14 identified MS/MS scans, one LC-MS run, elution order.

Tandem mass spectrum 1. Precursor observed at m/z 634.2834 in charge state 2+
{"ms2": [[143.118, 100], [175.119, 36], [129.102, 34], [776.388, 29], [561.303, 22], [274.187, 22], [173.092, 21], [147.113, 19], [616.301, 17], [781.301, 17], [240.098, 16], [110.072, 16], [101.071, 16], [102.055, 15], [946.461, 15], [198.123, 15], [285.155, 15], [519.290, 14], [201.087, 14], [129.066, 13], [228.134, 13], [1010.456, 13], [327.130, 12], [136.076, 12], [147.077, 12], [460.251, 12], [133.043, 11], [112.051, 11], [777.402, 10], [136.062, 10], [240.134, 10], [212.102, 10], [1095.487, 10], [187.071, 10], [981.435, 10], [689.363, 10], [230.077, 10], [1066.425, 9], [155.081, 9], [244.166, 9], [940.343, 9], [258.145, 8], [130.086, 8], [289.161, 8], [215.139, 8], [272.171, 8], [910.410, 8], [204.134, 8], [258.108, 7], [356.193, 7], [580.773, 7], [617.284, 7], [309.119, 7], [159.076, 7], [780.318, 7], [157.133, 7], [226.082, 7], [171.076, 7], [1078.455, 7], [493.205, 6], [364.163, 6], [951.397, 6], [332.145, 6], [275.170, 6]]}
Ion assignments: imm(Q) 101.071, a_1 102.055, y_1 175.119, b_2-H2O 240.098, b_2 258.108, y_2 274.187, b_3-H2O 327.130, y_4 460.251, y_5 561.303, y_6 689.363, y_7 776.388, y_9-CH4SO 946.461, y_9 1010.456
Candidate: EQSM[+15.9949]SQTGEVR
Confidence: 0.99
Molecular formula: C48H82N16O22S | Protein's organism: Giardia intestinalis

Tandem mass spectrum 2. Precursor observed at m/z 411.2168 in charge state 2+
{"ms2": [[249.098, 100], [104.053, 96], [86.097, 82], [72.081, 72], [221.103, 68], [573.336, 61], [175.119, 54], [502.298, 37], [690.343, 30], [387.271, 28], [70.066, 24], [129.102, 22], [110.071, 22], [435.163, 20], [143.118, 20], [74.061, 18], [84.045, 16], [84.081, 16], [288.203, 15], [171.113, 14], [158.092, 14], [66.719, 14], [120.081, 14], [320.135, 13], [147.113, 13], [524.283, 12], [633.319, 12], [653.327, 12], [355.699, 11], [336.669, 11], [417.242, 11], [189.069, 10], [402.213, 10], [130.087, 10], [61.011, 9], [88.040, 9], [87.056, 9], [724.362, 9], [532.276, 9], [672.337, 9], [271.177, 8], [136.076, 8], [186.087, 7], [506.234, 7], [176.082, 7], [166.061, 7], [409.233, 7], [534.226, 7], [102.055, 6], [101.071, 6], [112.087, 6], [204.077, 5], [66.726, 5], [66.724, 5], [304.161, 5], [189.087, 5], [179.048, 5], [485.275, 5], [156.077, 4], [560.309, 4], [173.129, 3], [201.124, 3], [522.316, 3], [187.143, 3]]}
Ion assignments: imm(V) 72.081, a_1 84.045, imm(L/I) 86.097, imm(D) 88.040, imm(Q) 101.071, imm(H) 110.071, imm(R-NH3) 112.087, y_1-NH3 158.092, y_1 175.119, a_2 221.103, b_2 249.098, y_2-NH3 271.177, y_2 288.203, b_3 320.135, y_6++ 355.699, y_3 387.271, prec-H2O++ 402.213, b_4 435.163, y_4-NH3 485.275, y_4 502.298, a_5 506.234, b_5 534.226, y_5 573.336
Candidate: [-17.0265]-QHADVIR
Confidence: 0.98
Molecular formula: C35H56N12O11

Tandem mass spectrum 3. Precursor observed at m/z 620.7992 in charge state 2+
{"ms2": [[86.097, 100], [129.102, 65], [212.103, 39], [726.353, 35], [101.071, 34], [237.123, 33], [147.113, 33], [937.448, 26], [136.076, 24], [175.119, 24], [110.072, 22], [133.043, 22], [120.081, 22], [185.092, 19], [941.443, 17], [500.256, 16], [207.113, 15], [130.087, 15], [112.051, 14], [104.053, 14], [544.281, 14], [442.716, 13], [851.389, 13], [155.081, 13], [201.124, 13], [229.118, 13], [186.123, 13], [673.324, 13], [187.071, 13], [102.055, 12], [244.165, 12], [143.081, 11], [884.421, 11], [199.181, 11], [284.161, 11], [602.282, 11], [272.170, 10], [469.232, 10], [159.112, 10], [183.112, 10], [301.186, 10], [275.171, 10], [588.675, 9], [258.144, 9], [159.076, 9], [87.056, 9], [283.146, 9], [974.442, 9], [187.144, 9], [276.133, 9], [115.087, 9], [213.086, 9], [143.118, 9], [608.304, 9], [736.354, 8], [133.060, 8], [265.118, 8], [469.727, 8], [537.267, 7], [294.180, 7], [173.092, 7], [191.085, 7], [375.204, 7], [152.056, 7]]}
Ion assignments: imm(L/I) 86.097, imm(N) 87.056, imm(Q) 101.071, imm(E) 102.055, a_2 159.076, y_1 175.119, b_2 187.071, y_2 272.170, y_8++ 442.716, y_5 544.281, y_6 673.324, y_8 884.421, y_9 941.443
Candidate: DALGPNESGQPR
Confidence: 0.99
Molecular formula: C50H81N17O20 | Protein's organism: Giardia intestinalis

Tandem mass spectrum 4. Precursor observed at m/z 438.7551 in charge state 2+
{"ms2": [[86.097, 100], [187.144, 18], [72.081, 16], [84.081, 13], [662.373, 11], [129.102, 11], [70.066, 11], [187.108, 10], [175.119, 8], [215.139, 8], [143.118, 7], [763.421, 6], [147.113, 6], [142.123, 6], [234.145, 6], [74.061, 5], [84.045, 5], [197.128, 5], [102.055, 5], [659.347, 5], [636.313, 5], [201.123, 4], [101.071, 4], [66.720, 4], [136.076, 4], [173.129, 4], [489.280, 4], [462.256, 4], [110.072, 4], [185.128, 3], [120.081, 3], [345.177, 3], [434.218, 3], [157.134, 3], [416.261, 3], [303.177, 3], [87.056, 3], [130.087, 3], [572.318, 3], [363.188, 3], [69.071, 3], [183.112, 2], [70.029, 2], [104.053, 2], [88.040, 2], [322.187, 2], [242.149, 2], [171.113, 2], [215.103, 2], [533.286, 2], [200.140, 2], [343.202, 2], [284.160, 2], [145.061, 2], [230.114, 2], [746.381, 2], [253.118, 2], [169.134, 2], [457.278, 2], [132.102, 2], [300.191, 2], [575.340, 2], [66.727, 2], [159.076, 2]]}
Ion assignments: imm(V) 72.081, imm(T) 74.061, imm(E-H2O) 84.045, imm(K-NH3) 84.081, imm(L/I) 86.097, imm(E) 102.055, y_1-H2O 129.102, y_1-NH3 130.087, y_1 147.113, int(SL-CO) 173.129, int(SL-H2O) 183.112, a_2 187.144, b_2-H2O 197.128, int(SL) 201.123, b_2 215.139, y_2 234.145, b_3-H2O 284.160, int(SLV) 300.191, y_3-H2O 345.177, y_3 363.188, y_4 462.256, y_5 575.340, y_6 662.373, y_7 763.421
Candidate: ITSLVESK
Confidence: 0.99
Molecular formula: C38H69N9O14 | Protein's organism: Giardia intestinalis

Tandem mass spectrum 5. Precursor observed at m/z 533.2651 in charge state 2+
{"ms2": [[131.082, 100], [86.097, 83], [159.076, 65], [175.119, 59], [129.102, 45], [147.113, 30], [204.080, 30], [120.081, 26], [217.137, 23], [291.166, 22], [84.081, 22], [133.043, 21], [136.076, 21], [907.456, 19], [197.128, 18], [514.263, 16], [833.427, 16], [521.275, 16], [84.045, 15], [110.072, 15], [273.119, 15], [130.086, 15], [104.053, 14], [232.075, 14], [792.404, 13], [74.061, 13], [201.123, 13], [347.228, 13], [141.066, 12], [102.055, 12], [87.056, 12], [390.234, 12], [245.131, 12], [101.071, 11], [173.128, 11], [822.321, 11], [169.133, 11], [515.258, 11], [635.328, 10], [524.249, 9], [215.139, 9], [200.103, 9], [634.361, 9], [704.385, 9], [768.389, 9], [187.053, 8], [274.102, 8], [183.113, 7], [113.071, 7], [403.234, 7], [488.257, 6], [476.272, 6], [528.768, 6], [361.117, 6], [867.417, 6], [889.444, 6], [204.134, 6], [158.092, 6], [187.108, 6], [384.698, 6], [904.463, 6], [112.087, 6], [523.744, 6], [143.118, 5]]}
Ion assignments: imm(T) 74.061, imm(K-NH3) 84.081, imm(L/I) 86.097, imm(M) 104.053, y_1-H2O 129.102, y_1-NH3 130.086, a_2 131.082, b_2-H2O 141.066, y_1 147.113, b_2 159.076, y_2-NH3 187.108, y_2 204.134, b_3 274.102, y_3 291.166, y_4 390.234, y_5 521.275, y_6 634.361, y_9-H2O 889.444, y_9 907.456
Candidate: SADGTIMVSGK
Confidence: 0.99
Molecular formula: C43H76N12O17S | Protein's organism: Giardia intestinalis

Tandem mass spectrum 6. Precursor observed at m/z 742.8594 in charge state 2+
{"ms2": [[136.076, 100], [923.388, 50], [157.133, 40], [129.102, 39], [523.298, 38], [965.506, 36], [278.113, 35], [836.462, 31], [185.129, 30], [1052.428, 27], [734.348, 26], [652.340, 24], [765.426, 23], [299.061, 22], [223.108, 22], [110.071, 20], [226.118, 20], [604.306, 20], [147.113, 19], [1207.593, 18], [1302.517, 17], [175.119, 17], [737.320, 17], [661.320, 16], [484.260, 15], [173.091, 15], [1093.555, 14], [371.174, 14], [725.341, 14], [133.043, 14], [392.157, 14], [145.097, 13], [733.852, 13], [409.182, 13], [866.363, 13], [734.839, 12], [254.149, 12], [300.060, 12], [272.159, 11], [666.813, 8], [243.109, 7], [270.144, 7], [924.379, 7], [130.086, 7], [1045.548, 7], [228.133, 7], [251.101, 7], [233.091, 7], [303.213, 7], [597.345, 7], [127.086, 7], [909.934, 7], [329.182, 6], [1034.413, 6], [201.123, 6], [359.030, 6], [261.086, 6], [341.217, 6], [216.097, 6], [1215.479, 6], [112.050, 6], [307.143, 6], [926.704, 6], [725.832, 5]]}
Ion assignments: y_1-H2O 129.102, y_1-NH3 130.086, imm(Y) 136.076, y_1 147.113, int(NQ) 243.109, b_2-NH3 261.086, b_2 278.113, y_2 303.213, b_3 392.157, y_4 523.298, y_10++ 604.306, y_5 652.340, y_11++ 661.320, prec-H2O++ 733.852, prec-NH3++ 734.348, y_6 765.426, y_7 836.462, y_8 965.506, y_9 1093.555, y_10 1207.593
Candidate: YNNQEALEGYRK
Confidence: 0.99
Molecular formula: C64H97N19O22 | Protein's organism: Giardia intestinalis
Likely also present: ALSYEGEGNTGTC[+57.0215]K (2+, m/z 743.83): b_2 185.129, b_3 272.159, y_2 307.143, y_7 737.320, y_8 866.363, y_9 923.388, y_10 1052.428, y_12 1302.517

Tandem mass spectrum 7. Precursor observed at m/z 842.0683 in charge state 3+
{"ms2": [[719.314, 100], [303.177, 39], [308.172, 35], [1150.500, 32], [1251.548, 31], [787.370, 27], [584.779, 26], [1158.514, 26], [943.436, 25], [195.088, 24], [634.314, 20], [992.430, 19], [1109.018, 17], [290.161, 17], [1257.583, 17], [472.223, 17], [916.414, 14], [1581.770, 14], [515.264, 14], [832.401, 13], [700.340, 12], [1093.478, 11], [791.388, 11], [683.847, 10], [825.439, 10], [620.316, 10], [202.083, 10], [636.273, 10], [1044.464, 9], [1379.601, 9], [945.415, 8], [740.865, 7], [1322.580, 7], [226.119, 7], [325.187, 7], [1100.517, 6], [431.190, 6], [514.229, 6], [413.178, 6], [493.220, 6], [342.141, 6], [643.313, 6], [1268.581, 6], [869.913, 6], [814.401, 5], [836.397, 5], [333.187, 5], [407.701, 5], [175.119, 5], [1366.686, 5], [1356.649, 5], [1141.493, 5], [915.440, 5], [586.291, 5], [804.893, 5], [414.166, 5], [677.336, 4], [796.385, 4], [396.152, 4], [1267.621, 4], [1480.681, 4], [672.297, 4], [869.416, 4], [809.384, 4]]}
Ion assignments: y_1 175.119, b_2 195.088, int(PQ) 226.119, b_3-H2O 290.161, y_2 303.177, b_3 308.172, int(IPN) 325.187, b_8++ 407.701, b_9++ 472.223, y_10-NH3++ 514.229, y_4 515.264, b_11++ 584.779, y_5 586.291, b_12++ 634.314, int(PNASHE) 636.273, y_6 643.313, b_7 677.336, b_13++ 683.847, y_7 700.340, b_14++ 740.865, y_8 787.370, y_15++ 791.388, b_8-H2O 796.385, b_15++ 804.893, b_8 814.401, prec-NH3+++ 836.397, b_16++ 869.416, b_16++ 13C 869.913, y_17-H2O++ 915.440, y_9 916.414, b_9 943.436, y_10 1044.464, y_21++ 1109.018, y_11-NH3 1141.493, y_11 1158.514, y_12 1257.583, b_12 1267.621, y_13 1356.649, b_13 1366.686, y_15 1581.770
Candidate: HGIPNASHEPQVVNQESGGAPDQR
Confidence: 0.99
Molecular formula: C104H162N36O38 | Protein's organism: Giardia intestinalis
Likely also present: SNTGATGTC[+57.0215]IPEC[+57.0215]TGR (2+, m/z 841.37): b_2 202.083, y_3 333.187, b_5 431.190, y_4 493.220, y_6 719.314, y_7 832.401, y_8 992.430, y_9 1093.478, y_10 1150.500, y_11 1251.548, y_12 1322.580, y_13 1379.601

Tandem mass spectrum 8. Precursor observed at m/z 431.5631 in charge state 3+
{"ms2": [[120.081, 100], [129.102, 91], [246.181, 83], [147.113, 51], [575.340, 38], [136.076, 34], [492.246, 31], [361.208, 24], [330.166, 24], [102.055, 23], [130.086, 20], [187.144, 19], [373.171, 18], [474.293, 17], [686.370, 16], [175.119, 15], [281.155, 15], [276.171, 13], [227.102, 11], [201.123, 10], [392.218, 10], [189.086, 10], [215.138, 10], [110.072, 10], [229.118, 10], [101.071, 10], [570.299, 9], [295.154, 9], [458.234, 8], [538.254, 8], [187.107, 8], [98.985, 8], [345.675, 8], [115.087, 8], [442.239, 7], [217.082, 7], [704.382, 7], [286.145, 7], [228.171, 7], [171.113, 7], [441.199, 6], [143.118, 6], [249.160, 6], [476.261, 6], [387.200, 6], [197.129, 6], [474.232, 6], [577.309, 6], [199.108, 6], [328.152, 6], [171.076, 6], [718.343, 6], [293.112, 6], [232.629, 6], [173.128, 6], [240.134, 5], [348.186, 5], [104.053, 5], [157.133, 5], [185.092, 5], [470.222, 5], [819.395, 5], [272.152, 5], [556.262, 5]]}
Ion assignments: imm(E) 102.055, imm(F) 120.081, y_1-H2O 129.102, y_1-NH3 130.086, y_1 147.113, int(SP) 185.092, int(TI-CO) 187.144, int(ES-CO) 189.086, int(TI-H2O) 197.129, int(PE-CO) 199.108, int(ID-CO) 201.123, int(TI) 215.138, int(ES) 217.082, int(PE) 227.102, y_2-H2O 228.171, int(ID) 229.118, y_2 246.181, b_2 276.171, b_5-H2O++ 286.145, b_5++ 295.154, int(PET) 328.152, int(TID) 330.166, y_3 361.208, b_3-H2O 387.200, y_7-H2O++ 392.218, b_4-H2O 474.232, y_4 474.293, b_4 492.246, int(PETID) 556.262, y_5 575.340, y_6-H2O 686.370, y_6 704.382, b_6 718.343, b_7 819.395
Candidate: FKESPETIDVK
Confidence: 0.99
Molecular formula: C58H93N13O20 | Protein's organism: Giardia intestinalis

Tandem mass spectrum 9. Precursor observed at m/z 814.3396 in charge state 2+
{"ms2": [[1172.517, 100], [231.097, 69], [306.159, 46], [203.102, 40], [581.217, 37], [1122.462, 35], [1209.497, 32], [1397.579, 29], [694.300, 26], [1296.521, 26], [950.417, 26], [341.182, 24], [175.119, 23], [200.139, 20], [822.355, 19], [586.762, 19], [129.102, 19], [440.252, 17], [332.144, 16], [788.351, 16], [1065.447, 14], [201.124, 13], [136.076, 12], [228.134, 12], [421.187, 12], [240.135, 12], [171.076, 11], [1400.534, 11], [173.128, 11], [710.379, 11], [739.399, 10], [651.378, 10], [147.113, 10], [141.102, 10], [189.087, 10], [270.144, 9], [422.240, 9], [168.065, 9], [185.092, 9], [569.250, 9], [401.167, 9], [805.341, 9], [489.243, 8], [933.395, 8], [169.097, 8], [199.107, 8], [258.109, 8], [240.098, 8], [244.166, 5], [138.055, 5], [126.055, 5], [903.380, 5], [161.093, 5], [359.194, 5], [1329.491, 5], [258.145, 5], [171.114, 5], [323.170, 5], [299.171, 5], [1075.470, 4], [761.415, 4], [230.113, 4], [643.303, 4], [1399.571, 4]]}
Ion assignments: int(TS-CO) 161.093, int(TS-H2O) 171.076, y_1 175.119, int(TS) 189.087, a_2 203.102, b_2 231.097, y_2 306.159, b_3 332.144, b_4-H2O 401.167, y_3 421.187, y_4 581.217, y_5 694.300, prec-H2O++ 805.341, y_6 822.355, y_7-NH3 933.395, y_7 950.417, y_8 1065.447, y_9 1122.462, y_10 1209.497, y_11 1296.521, y_12 1397.579
Candidate: TETSSGDQQLC[+57.0215]DMR
Confidence: 0.99
Molecular formula: C61H102N20O28S2 | Protein's organism: Giardia intestinalis

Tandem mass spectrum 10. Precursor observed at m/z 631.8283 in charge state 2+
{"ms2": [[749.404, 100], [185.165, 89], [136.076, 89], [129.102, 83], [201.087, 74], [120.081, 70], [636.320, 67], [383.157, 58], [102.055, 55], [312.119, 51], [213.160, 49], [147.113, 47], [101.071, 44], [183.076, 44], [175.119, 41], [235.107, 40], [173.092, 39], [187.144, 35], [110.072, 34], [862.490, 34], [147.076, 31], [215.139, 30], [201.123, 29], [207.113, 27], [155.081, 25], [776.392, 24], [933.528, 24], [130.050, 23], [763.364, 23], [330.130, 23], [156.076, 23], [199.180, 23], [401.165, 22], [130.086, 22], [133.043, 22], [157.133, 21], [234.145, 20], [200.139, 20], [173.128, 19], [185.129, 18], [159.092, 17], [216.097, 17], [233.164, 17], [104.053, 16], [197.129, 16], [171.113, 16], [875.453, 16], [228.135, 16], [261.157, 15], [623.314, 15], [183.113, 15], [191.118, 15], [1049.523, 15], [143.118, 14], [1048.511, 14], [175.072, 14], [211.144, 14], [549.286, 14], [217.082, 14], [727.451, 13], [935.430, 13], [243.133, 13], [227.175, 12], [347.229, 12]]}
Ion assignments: a_1 102.055, y_1-H2O 129.102, y_1-NH3 130.086, y_1 147.113, a_2 173.092, b_2-H2O 183.076, b_2 201.087, y_2 234.145, b_3-H2O 312.119, b_3 330.130, y_3 347.229, b_4-H2O 383.157, b_4 401.165, y_5 549.286, prec-NH3++ 623.314, y_6 636.320, y_7 749.404, y_8 862.490, y_9 933.528
Candidate: EAEAIISSDLSK
Confidence: 0.99
Molecular formula: C53H91N13O22 | Protein's organism: Giardia intestinalis

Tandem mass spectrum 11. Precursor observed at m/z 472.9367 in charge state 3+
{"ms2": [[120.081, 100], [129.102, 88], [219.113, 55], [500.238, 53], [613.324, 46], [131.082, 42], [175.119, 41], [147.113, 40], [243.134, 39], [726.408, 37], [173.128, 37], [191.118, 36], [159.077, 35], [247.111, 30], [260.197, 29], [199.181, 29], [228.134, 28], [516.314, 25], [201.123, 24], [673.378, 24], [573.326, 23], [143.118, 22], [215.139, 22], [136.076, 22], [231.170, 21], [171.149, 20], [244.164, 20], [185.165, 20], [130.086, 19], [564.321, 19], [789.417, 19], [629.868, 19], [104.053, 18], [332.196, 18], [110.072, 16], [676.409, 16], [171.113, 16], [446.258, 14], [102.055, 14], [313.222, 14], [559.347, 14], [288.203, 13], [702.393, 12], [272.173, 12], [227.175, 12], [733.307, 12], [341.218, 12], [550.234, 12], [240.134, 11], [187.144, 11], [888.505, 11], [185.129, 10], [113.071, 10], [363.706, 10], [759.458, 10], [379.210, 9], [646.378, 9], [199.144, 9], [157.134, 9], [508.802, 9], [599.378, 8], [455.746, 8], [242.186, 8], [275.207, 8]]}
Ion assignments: imm(E) 102.055, y_1-H2O 129.102, y_1-NH3 130.086, a_2 131.082, y_1 147.113, b_2 159.077, a_3 244.164, y_2 275.207, y_8++ 508.802, y_9-H2O++ 564.321, y_9++ 573.326, y_10++ 629.868, y_5 646.378, y_11++ 673.378, y_6 759.458, y_7 888.505
Candidate: ASIEKELEELKK
Confidence: 0.99
Molecular formula: C62H109N15O22 | Protein's organism: Giardia intestinalis

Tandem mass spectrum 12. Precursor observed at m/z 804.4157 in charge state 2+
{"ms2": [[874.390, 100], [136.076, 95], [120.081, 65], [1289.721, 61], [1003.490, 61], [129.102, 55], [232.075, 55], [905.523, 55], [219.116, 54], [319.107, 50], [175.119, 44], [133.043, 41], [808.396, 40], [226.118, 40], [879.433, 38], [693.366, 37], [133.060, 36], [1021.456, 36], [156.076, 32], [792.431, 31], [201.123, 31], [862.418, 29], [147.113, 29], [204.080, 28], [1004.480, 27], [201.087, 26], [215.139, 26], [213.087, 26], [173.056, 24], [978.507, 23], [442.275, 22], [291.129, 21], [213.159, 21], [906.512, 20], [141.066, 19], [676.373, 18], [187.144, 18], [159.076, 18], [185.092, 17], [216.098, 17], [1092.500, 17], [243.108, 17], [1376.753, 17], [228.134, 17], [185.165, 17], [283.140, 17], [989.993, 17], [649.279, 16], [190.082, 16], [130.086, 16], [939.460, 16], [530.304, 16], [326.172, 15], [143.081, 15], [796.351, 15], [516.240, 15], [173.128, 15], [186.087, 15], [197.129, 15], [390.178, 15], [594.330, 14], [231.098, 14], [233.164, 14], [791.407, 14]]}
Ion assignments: a_1 133.043, imm(Y) 136.076, y_1 175.119, a_2 204.080, b_2 232.075, b_3 319.107, y_4 530.304, y_5 693.366, y_6 792.431, y_7 905.523, y_11 1289.721, y_12 1376.753
Candidate: C[+57.0215]ASPSTVLVYNLQR
Confidence: 0.99
Molecular formula: C69H114N20O22S | Protein's organism: Giardia intestinalis

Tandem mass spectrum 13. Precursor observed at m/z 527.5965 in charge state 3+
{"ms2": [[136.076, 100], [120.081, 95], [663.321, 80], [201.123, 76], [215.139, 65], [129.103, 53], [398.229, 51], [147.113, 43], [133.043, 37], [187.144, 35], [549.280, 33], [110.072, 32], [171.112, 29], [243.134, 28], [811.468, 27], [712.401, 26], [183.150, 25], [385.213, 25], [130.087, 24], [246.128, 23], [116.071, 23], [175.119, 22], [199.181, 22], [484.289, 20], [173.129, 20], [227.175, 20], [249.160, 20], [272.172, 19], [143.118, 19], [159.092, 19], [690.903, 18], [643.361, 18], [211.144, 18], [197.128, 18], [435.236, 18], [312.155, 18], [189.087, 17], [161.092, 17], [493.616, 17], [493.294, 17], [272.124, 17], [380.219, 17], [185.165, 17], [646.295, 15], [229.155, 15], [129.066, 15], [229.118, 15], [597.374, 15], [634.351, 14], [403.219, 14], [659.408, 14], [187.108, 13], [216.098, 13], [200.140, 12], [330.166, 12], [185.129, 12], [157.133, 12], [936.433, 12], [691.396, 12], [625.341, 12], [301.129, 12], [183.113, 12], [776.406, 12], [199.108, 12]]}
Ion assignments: y_1 116.071, imm(C(cam)) 133.043, imm(Y) 136.076, a_2 161.092, b_2 189.087, b_3-H2O 272.124, y_2 272.172, b_4 403.219, y_3 435.236, y_4 549.280, y_5-NH3 646.295, y_5 663.321, y_6 776.406, y_7 936.433
Candidate: TSTILEC[+57.0215]INNYRP
Confidence: 0.99
Molecular formula: C67H109N19O23S | Protein's organism: Giardia intestinalis

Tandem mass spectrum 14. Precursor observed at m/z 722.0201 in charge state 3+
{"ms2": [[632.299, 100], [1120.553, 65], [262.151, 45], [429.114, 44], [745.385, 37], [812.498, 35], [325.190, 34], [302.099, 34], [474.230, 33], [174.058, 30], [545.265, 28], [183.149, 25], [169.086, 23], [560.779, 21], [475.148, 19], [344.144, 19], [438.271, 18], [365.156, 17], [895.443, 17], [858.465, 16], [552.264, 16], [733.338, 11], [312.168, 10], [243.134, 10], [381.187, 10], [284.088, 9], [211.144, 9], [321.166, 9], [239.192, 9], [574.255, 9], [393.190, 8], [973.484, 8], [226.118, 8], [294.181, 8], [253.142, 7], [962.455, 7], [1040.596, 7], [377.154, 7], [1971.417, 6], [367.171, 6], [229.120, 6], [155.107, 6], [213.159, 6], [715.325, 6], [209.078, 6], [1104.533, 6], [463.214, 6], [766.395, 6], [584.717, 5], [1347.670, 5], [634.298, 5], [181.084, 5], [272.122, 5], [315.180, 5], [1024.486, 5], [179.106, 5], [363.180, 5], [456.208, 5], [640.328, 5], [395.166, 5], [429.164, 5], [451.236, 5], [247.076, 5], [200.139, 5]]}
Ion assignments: y_2 262.151, b_3-H2O 272.122, y_4 474.230, y_5 545.265, y_6 632.299, b_8-H2O 715.325, b_8 733.338, y_7 745.385, y_8 858.465, y_9 973.484, y_10 1104.533
Candidate: STTASDAVLDVMDLISAPDSR
Confidence: 0.90
Molecular formula: C89H150N24O36S | Protein's organism: Giardia intestinalis

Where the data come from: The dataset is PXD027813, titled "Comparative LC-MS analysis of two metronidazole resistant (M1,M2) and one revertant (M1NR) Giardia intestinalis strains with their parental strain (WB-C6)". Sample origin: Giardia lamblia ATCC 50803. Experimental condition: material: trophozoite cells; medium: TYI-S-33; strain: WB-C6; genotype: parental, metronidazole sensitive. Cleavage enzyme: trypsin. The mass spectrometer used was Q Exactive Plus, with HCD as the fragmentation method.